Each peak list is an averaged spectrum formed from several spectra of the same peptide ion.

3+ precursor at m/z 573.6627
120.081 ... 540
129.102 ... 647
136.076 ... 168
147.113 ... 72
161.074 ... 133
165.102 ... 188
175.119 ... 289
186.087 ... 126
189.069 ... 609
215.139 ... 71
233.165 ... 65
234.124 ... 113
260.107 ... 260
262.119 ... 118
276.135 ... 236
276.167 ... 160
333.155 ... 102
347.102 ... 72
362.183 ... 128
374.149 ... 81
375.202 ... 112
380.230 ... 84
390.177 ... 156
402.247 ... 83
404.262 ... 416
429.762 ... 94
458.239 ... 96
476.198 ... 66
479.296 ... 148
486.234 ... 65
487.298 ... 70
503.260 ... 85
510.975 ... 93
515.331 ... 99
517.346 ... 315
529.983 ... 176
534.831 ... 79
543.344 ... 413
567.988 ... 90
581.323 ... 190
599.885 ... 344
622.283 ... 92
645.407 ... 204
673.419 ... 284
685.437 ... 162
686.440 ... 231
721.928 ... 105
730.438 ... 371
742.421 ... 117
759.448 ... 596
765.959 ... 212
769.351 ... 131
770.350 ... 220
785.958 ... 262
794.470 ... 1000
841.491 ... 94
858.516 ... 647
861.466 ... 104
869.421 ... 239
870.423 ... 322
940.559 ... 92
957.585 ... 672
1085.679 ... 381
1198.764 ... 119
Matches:
1. MGANFLKVVNQIKTR (confidence 0.99)
Molecular formula: C76H131N23O20S; Cleavages seen: 14 of 14; Source protein: Elongation factor G (fusA, P0A6M8); Location: 147-161; Protein's organism: Escherichia coli
Identified fragments: 175.12 y1+, 276.17 y2+, 404.26 y3+, 517.35 y4+, 645.41 y5+, 759.45 y6+, 380.23 y6++, 858.52 y7+, 429.76 y7++, 957.59 y8+, 479.30 y8++, 1085.68 y9+, 543.34 y9++, 1198.76 y10+, 599.89 y10++, 673.42 y11++, 730.44 y12++, 487.30 y12+++, 765.96 y13++, 510.98 y13+++, 794.47 y14++, 529.98 y14+++, 189.07 b2+, 260.11 b3+, 374.15 b4+, 861.47 b8+, 742.42 y6-NH3+, 841.49 y7-NH3+, 940.56 y8-NH3+, 534.83 y9-NH3++, 721.93 y12-NH3++, 785.96 y14-NH3++, 161.07 a2+, 567.99 precursor-NH3+++, 186.09 int. AN, 234.12 int. NF-CO, 262.12 int. NF, 333.16 int. ANF, 375.20 int. NFL, 390.18 int. GANF, 120.08 imm F

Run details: Source species: Escherichia coli. Fragmentation = HCD.